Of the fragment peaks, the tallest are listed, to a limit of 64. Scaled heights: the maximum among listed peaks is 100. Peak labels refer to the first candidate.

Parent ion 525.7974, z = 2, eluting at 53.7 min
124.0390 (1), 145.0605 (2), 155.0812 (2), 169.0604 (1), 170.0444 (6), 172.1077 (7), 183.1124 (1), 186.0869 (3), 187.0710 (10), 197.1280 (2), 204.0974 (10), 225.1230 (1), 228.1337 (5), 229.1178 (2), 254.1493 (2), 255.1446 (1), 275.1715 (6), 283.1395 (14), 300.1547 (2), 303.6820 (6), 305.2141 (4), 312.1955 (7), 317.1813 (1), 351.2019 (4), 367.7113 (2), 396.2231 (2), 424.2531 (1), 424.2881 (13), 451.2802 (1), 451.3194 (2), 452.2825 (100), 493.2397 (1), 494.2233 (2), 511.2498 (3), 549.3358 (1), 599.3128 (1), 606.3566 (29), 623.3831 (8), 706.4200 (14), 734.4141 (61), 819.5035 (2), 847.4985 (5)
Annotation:
204.0974: y2+
317.1813: y3+
599.3128: y6+
452.2825: b1+
549.3358: b2+
606.3566: b3+
734.4141: b4+
847.4985: b5+
186.0869: y2-H2O+
187.0710: y2-NH3+
300.1547: y3-NH3+
424.2881: a1+
706.4200: a4+
819.5035: a5+
155.0812: PG internal
228.1337: LN internal
283.1395: PGQ internal
396.2231: PGQL internal
305.2141: cleaved tag
Best hit: (+304.21)-FPGQLNA (prob. 0.95)
Mods: a TMTpro tag on the N-terminus | Theoretical neutral mass: 1049.5830 Da | Share of listed intensity explained: 80% | Backbone bonds with an ion: 5 of 6 | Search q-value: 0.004 | Cleavage: one end was not made by the enzyme

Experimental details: Sample organism: Homo sapiens. Conditions of this sample: strain: SK-N-BE(2)C; material: cells; medium: DMEM with 10% fetal bovine serum; mixed conditions: Regorafenib vs DMSO vehicle, DHODH shRNA knockdown vs LacZ control; fraction: fraction 7. Enzyme: trypsin. Instrument: Orbitrap Fusion Lumos, HCD.